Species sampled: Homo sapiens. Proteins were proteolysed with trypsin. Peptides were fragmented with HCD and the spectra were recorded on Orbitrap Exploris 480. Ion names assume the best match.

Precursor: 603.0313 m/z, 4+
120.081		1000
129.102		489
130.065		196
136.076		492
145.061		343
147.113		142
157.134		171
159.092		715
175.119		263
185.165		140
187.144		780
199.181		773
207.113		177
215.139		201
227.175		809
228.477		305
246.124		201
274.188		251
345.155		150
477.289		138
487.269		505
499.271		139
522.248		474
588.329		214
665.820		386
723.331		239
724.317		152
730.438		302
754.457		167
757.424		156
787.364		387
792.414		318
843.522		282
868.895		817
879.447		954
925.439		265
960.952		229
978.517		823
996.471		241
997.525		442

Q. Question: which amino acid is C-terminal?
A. It is arginine (R).

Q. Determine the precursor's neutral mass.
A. From (m/z − 1.00728) × 4 we get 2408.096 Da.

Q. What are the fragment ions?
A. 175.119 y1 +R; 522.248 y4 +FPC; 724.317 y6 +SD; 665.820 y11^2+; 723.331 y12^2+ +D; 787.364 y13^2+ +Q; 868.895 y14^2+ +Y; 925.439 y15^2+ +I; 960.952 y16^2+ +A; 996.471 y17^2+ +A; 145.061 b2 +SG; 345.155 int(SWA); 120.081 immonium F; 136.076 immonium Y; 159.092 immonium W

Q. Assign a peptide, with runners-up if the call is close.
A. SGSWAAIYQDIRHEASDFPCR
Confidence: confident
Likely interfering peptide: LLVSGFWGVAR, charge 2, m/z 602.85; its peaks: 227.175 b2; 588.329 y5; 792.414 y7; 879.447 y8; 978.517 y9